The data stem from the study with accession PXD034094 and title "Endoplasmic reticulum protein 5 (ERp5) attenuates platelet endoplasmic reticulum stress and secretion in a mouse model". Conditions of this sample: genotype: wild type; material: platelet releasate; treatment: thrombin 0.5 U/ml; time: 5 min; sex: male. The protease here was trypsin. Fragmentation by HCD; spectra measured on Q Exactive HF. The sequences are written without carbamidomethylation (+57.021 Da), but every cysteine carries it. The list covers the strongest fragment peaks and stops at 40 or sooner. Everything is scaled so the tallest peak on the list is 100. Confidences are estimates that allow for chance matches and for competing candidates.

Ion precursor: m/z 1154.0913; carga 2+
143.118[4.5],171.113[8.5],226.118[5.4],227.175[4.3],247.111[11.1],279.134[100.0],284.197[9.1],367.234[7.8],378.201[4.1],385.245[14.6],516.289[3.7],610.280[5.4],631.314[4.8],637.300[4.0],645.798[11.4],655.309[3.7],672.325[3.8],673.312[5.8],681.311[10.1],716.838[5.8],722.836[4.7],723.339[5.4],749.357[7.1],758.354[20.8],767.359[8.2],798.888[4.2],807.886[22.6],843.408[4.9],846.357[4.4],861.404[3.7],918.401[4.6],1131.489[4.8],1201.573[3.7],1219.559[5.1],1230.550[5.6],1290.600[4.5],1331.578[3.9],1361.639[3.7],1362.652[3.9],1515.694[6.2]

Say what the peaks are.
y2 +PY at 279.134; y3 +V at 378.201; b2 +AV at 171.113; b3 +L at 284.197; b4 +T at 385.245; b5 +M at 516.289; b6 +D at 631.314; b8 +ET at 861.404; b12 at 1219.559; b13 +A at 1290.600; b14 +A at 1361.639; b4-H2O at 367.234; b16-H2O at 1515.694; a2 at 143.118; int LL at 227.175; b14 M+1 at 1362.652

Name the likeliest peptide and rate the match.
AVLTMDETGTEAAAATVLLAVPY
P(correct): 0.99